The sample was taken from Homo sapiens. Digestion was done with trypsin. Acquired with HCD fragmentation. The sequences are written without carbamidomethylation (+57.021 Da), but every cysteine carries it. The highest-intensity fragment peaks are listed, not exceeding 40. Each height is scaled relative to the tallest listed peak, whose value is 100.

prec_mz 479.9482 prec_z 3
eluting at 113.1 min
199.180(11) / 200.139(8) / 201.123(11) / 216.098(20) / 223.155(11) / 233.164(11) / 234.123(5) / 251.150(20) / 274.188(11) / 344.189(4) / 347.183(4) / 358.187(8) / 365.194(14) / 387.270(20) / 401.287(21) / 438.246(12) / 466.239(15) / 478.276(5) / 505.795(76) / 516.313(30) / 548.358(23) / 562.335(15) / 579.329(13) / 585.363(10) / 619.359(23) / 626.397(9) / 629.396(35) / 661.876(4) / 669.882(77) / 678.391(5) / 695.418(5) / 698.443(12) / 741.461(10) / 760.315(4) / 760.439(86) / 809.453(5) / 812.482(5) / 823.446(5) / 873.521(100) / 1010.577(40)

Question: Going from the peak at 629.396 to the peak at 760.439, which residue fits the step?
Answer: With a residue mass of 131.040, methionine (M) matches the gap of 131.043.

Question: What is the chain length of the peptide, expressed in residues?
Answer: The peptide is 12 residues long.

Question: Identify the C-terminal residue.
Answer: Arginine (R).

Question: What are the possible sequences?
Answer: VTNLHLMLQ[Deamidated]LVR
Probability: 99%
Next best: -

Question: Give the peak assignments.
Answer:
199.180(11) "unassigned" / 200.139(8) "unassigned" / 201.123(11) "b2" / 216.098(20) "int TN" / 223.155(11) "int LH-CO" / 233.164(11) "unassigned" / 234.123(5) "unassigned" / 251.150(20) "int LH" / 274.188(11) "y2" / 344.189(4) "unassigned" / 347.183(4) "unassigned" / 358.187(8) "unassigned" / 365.194(14) "int NLH" / 387.270(20) "y3" / 401.287(21) "unassigned" / 438.246(12) "unassigned" / 466.239(15) "int TNLH" / 478.276(5) "int NLHL" / 505.795(76) "y8^2+" / 516.313(30) "y4" / 548.358(23) "unassigned" / 562.335(15) "y9^2+" / 579.329(13) "unassigned" / 585.363(10) "unassigned" / 619.359(23) "y10^2+" / 626.397(9) "unassigned" / 629.396(35) "y5" / 661.876(4) "unassigned" / 669.882(77) "y11^2+" / 678.391(5) "b6" / 695.418(5) "unassigned" / 698.443(12) "unassigned" / 741.461(10) "unassigned" / 760.315(4) "unassigned" / 760.439(86) "y6" / 809.453(5) "unassigned" / 812.482(5) "unassigned" / 823.446(5) "unassigned" / 873.521(100) "y7" / 1010.577(40) "y8"

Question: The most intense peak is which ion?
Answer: The annotation at m/z 873.521 is y7, which stands for the last 7 residues (LMLQLVR), charge 1+.

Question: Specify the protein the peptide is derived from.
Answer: General vesicular transport factor p115 (USO1, O60763), residues 277 to 288.

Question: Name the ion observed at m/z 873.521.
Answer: Peak at m/z 873.521, assigned y7: the last 7 residues (LMLQLVR), charge 1+.